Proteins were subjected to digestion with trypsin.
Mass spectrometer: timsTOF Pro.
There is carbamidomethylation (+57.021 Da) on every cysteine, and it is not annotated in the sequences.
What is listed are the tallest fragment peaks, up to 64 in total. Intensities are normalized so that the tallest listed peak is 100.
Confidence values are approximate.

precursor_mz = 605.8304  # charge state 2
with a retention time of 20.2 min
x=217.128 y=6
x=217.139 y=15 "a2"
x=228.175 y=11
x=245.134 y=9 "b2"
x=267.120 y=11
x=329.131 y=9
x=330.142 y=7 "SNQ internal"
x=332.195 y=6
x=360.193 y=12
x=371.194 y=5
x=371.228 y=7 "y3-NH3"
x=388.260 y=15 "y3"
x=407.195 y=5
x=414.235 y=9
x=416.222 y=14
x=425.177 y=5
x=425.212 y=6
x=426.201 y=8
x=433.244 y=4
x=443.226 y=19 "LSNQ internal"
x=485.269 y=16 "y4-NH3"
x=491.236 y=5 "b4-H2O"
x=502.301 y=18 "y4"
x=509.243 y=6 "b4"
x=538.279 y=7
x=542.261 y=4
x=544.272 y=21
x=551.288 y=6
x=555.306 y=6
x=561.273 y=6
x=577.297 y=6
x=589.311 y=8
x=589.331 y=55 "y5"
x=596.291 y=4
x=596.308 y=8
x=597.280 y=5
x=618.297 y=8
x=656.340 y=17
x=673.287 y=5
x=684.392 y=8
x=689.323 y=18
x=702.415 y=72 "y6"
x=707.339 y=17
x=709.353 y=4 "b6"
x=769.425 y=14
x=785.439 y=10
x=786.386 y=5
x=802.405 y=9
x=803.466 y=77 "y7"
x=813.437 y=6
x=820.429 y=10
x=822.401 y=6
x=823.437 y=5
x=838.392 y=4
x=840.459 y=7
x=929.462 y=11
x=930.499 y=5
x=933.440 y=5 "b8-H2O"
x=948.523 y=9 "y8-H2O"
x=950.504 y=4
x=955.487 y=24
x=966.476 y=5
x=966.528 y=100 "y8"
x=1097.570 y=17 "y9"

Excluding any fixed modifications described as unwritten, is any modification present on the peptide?
No.

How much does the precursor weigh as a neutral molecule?
The neutral mass is 1209.646 Da, from (m/z − 1.00728) × 2.

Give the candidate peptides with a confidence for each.
LMYTLSNQIK
P(correct): 99%
Other possibilities: -

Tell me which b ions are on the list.
b2, b4 and b6.